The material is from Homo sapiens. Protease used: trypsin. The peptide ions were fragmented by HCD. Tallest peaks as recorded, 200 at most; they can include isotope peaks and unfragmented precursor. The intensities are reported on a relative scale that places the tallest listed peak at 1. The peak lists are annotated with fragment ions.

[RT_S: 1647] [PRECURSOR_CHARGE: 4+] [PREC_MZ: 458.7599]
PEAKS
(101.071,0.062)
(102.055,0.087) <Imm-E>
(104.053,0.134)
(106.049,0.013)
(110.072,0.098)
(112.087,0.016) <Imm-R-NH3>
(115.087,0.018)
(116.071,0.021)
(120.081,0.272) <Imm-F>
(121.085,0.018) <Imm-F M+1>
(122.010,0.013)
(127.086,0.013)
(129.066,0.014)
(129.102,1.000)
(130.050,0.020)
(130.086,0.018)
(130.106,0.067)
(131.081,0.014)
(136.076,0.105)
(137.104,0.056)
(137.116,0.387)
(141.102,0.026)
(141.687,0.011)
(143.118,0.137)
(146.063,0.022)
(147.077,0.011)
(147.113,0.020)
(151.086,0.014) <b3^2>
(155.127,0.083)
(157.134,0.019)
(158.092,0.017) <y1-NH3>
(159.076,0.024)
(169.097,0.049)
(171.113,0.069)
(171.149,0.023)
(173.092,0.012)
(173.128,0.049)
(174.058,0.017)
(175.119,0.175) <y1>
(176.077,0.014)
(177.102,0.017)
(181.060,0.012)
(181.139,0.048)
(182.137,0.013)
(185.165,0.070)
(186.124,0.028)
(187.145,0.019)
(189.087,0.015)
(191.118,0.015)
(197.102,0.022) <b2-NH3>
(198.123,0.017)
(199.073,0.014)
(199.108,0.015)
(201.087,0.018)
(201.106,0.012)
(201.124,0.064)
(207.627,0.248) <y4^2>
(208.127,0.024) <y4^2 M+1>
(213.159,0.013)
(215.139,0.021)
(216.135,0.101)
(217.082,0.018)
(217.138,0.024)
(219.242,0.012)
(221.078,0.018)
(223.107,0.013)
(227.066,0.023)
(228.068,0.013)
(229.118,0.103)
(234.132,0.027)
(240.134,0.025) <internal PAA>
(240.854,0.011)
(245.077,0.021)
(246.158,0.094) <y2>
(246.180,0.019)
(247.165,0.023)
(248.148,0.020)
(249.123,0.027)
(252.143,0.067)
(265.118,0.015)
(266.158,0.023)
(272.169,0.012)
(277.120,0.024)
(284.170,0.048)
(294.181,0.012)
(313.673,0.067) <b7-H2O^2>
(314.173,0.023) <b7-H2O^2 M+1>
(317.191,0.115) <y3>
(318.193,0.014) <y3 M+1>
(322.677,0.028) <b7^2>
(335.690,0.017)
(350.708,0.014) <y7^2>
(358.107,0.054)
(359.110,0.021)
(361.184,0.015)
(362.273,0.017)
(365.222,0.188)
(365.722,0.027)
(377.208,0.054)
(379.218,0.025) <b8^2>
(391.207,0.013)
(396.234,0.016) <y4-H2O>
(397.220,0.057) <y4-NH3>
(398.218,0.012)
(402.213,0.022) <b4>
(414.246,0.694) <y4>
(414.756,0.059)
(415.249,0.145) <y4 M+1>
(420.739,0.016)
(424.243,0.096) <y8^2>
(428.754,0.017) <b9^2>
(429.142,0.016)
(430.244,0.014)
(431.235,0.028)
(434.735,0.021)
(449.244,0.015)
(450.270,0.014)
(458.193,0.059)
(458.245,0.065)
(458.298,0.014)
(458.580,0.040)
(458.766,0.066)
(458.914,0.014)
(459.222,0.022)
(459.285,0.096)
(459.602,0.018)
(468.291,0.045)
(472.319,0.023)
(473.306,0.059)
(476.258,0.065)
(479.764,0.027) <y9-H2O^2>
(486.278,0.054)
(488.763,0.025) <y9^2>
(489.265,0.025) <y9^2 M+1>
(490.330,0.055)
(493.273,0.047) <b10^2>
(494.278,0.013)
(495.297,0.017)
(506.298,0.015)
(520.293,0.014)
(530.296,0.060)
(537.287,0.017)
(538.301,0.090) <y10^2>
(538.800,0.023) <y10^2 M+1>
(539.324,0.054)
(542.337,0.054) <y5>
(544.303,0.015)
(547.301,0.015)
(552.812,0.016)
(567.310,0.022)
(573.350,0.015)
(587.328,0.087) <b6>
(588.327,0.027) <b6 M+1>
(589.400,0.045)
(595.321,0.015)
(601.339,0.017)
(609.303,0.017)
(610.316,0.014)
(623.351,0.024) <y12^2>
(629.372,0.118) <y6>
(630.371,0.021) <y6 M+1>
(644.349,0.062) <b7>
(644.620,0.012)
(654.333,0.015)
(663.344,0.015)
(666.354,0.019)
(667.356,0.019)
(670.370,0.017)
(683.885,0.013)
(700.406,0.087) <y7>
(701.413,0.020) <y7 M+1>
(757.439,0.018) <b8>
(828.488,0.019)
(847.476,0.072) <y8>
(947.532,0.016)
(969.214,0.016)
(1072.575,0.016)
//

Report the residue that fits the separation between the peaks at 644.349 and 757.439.
The gap equals 113.090 and corresponds to leucine or isoleucine (L/I), which has a residue mass of 113.084.

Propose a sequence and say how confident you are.
GRSTGKGIVEFASKPAAR (near certain, 99%)

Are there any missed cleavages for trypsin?
The enzyme failed to cut after R2 and K6, giving a count of 2.